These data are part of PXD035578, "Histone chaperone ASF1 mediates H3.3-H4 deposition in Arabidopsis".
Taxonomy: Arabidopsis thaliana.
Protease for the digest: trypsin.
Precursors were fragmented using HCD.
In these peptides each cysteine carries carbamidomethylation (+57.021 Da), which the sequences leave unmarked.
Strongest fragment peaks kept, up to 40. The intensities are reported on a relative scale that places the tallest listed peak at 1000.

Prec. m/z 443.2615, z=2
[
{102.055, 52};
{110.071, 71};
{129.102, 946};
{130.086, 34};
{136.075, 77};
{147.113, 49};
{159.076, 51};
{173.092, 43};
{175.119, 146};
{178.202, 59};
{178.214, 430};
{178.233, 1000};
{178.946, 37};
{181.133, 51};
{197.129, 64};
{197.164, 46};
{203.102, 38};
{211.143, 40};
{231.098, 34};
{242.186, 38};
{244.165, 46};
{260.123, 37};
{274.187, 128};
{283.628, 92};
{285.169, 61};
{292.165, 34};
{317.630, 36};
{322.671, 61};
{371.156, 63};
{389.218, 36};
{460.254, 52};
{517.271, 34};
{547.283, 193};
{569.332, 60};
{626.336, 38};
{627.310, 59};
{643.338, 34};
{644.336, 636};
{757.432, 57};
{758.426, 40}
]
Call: KLPSGEVR (high)
Modifications: none
Molecular formula: C38H68N12O12
Precursor mass error: +0.5 ppm
Matched intensity: 28%
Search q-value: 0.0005
Measured neutral mass: 884.508 Da
Residues the ladder does not order: K1-L2, G5-E6
Annotation:
[
{102.055, 52} (immonium E);
{110.071, 71} (?);
{129.102, 946} (?);
{130.086, 34} (?);
{136.075, 77} (?);
{147.113, 49} (?);
{159.076, 51} (?);
{173.092, 43} (?);
{175.119, 146} (y1);
{178.202, 59} (?);
{178.214, 430} (?);
{178.233, 1000} (?);
{178.946, 37} (?);
{181.133, 51} (?);
{197.129, 64} (?);
{197.164, 46} (?);
{203.102, 38} (?);
{211.143, 40} (?);
{231.098, 34} (?);
{242.186, 38} (b2);
{244.165, 46} (?);
{260.123, 37} (?);
{274.187, 128} (y2);
{283.628, 92} (?);
{285.169, 61} (?);
{292.165, 34} (?);
{317.630, 36} (?);
{322.671, 61} (y6^2);
{371.156, 63} (int(PSGE));
{389.218, 36} (?);
{460.254, 52} (y4);
{517.271, 34} (?);
{547.283, 193} (y5);
{569.332, 60} (?);
{626.336, 38} (?);
{627.310, 59} (y6-NH3);
{643.338, 34} (?);
{644.336, 636} (y6);
{757.432, 57} (?);
{758.426, 40} (?)
]